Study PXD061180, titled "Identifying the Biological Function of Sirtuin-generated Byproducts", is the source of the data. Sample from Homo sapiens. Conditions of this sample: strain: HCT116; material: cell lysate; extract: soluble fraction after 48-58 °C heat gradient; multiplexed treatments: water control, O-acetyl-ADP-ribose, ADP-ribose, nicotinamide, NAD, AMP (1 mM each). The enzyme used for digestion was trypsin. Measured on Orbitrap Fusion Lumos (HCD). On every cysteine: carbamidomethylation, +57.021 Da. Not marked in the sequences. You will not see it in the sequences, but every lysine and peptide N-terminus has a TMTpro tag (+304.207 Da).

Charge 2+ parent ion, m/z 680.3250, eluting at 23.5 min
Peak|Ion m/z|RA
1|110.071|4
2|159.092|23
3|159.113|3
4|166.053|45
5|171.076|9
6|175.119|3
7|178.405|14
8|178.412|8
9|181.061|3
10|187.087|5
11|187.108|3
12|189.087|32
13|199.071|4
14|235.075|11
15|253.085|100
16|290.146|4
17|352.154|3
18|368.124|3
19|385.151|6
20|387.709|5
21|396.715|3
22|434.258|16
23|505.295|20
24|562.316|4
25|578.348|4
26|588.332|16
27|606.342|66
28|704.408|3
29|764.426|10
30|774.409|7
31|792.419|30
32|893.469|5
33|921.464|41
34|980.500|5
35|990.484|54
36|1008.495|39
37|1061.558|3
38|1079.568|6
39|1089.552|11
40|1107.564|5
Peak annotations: 166.053 is y1 +M(+15.99), 253.085 is y2 +S, 352.154 is y3 +V, 434.258 is b1 +E, 505.295 is b2 +A, 606.342 is b3 +T, 792.419 is b4 +W, 921.464 is b5 +E, 1008.495 is b6 +S, 1107.564 is b7 +V, 189.087 is y2-CH4SO, 235.075 is y2-H2O, 588.332 is b3-H2O, 774.409 is b4-H2O, 990.484 is b6-H2O, 1089.552 is b7-H2O, 578.348 is a3, 764.426 is a4, 893.469 is a5, 980.500 is a6, 1079.568 is a7, 159.113 is internal SV-CO, 187.108 is internal SV, 159.092 is immonium W
Best match: EATWESVSM(+15.99)
Chance of being right: 0.99
Other candidates: n/a
PTMs: oxidation on M9 | Molecular formula: C52[13C]7H91N11[15N]2O21S | Calculated mass: 1358.6349 Da | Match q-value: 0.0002 | Protein match: ATP-dependent 6-phosphofructokinase, muscle type (PFKM, P08237) | Residues: 67-75 | Organism: Homo sapiens | Precursor neutral mass: 1358.635 Da